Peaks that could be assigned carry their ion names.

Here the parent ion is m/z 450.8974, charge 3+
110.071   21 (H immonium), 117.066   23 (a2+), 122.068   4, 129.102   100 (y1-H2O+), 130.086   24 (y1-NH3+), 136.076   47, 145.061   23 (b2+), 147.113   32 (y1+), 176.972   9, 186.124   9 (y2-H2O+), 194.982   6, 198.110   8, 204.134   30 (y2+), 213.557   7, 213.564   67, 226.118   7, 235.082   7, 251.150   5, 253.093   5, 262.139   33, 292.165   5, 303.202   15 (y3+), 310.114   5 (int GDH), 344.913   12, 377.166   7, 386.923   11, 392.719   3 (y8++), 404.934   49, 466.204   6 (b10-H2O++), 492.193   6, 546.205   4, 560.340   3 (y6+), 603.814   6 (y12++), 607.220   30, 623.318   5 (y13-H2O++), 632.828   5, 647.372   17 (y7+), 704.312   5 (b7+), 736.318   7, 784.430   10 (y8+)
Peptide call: SGGDHLHSGTVVGK
Estimated probability: 99%
PTMs: none; Chemical formula: C56H91N19O20; Precursor mass error: +1.2 ppm; Bond coverage: 7 of 13; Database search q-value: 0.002; Source protein: Ribulose bisphosphate carboxylase large chain (cbbL, P54205); Specificity: one end was not made by the enzyme; Order not fixed by the main ion series: S1-G2, G3-L6, G9-V11

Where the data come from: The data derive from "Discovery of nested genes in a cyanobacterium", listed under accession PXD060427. Species: Synechocystis sp. PCC 6803. Experimental condition: strain: PCC 6803 wild type; material: cells; genotype: wild type carrying rhamnose-inducible FLAG-tagged protein plasmid; medium: CD medium, high-density cultivation; time: 24 h after rhamnose induction; extract: anti-FLAG co-immunoprecipitation eluate. Protease used: trypsin. Mass spectrometer used: Q Exactive HF. The software merged each recognised isotope cluster into one peak at charge 1.